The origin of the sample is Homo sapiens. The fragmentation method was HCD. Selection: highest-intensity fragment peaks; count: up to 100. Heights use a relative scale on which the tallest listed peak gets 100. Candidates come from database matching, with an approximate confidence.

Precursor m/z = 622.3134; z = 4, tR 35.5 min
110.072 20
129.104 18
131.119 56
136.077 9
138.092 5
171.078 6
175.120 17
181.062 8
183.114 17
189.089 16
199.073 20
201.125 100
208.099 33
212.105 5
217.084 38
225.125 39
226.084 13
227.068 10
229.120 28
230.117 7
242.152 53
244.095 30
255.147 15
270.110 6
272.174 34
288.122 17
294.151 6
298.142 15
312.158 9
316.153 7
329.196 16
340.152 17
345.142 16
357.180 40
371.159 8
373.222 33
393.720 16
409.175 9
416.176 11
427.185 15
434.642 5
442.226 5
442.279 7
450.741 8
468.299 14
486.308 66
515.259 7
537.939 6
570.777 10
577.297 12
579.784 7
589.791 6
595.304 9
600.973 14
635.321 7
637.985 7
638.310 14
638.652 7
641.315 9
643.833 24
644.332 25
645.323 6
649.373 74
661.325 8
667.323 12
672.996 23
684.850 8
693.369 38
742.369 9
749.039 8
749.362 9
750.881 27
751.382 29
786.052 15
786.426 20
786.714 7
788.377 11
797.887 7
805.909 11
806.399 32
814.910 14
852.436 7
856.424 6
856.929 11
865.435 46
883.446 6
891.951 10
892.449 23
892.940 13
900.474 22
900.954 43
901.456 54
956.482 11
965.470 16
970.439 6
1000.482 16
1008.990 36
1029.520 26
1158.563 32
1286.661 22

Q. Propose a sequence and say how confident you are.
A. LQDLSEATQDVKEENHYLTPR
Estimated confidence: secure, 99%

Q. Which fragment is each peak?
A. 175.120: y1; 272.174: y2; 373.222: y3; 486.308: y4; 649.373: y5; 786.426: y6; 393.720: y6^2; 900.474: y7; 450.741: y7^2; 1029.520: y8; 515.259: y8^2; 1158.563: y9; 579.784: y9^2; 1286.661: y10; 643.833: y10^2; 693.369: y11^2; 750.881: y12^2; 814.910: y13^2; 865.435: y14^2; 577.297: y14^3; 900.954: y15^2; 600.973: y15^3; 965.470: y16^2; 1008.990: y17^2; 672.996: y17^3; 749.039: y19^3; 242.152: b2; 357.180: b3; 255.147: y2-NH3; 468.299: y4-H2O; 883.446: y7-NH3; 442.226: y7-NH3^2; 570.777: y9-H2O^2; 635.321: y10-NH3^2; 684.850: y11-NH3^2; 742.369: y12-NH3^2; 805.909: y13-H2O^2; 806.399: y13-NH3^2; 856.424: y14-H2O^2; 856.929: y14-NH3^2; 891.951: y15-H2O^2; 892.449: y15-NH3^2; 1000.482: y17-NH3^2; 225.125: b2-NH3; 340.152: b3-NH3; 183.114: LS-H2O internal; 189.089: SE-CO internal; 199.073: SE-H2O internal; 201.125: LS internal; 212.105: TQ-H2O internal; 217.084: SE internal; 229.120: DL internal; 230.117: TQ internal; 244.095: QD internal; 270.110: SEA-H2O internal; 288.122: SEA internal; 298.142: DLS-H2O internal; 316.153: DLS internal; 345.142: TQD internal; 110.072: H immonium; 136.077: Y immonium; 644.332: y10^2 13C; 751.382: y12^2 13C; 901.456: y15^2 13C